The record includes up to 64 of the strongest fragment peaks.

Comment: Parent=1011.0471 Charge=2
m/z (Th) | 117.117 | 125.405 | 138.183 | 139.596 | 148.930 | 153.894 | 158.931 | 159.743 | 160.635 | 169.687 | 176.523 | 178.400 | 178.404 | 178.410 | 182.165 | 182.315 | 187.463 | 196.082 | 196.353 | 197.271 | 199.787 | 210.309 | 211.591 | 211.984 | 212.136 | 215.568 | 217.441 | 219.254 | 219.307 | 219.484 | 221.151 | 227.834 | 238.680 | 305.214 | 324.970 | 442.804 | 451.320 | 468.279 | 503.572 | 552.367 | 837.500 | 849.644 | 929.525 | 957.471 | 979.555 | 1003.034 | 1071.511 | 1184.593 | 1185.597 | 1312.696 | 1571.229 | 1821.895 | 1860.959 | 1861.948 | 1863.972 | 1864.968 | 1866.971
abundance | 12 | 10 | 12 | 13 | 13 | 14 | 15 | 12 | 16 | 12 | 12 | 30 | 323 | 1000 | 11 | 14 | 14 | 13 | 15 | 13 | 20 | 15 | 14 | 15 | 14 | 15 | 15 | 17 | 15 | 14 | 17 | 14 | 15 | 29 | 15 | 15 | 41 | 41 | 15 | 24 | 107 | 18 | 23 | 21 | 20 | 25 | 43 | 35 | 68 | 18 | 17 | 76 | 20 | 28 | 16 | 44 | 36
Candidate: (+304.21)-YLESC(+57.02)NLPSTTK(+304.21)
Match probability: 90%
Mods: a TMTpro tag on the N-terminus, carbamidomethylation on C5 and a TMTpro tag on K12
Formula: C76[13C]14H147N17[15N]4O28S
Calculated monoisotopic mass: 2020.0796 Da
Precursor error: +0.0 ppm
Intensity explained: 13%
Cleavages seen: 6 of 11
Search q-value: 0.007
Precursor neutral mass: 2020.080 Da
Peaks accounted for: 305.214 cleaved tag, 451.320 y1, 468.279 b1, 552.367 y2, 837.500 y5, 957.471 b5, 1071.511 b6, 1184.593 b7

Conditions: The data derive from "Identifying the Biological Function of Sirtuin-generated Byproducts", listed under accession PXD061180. The sample was sourced from Homo sapiens. Experimental condition: strain: HCT116; material: cell lysate; extract: soluble fraction after 48-58 °C heat gradient; multiplexed treatments: water control, O-acetyl-ADP-ribose, ADP-ribose, nicotinamide, NAD, AMP (1 mM each). Digestion: trypsin. Instrument: Orbitrap Fusion Lumos; fragmentation: HCD.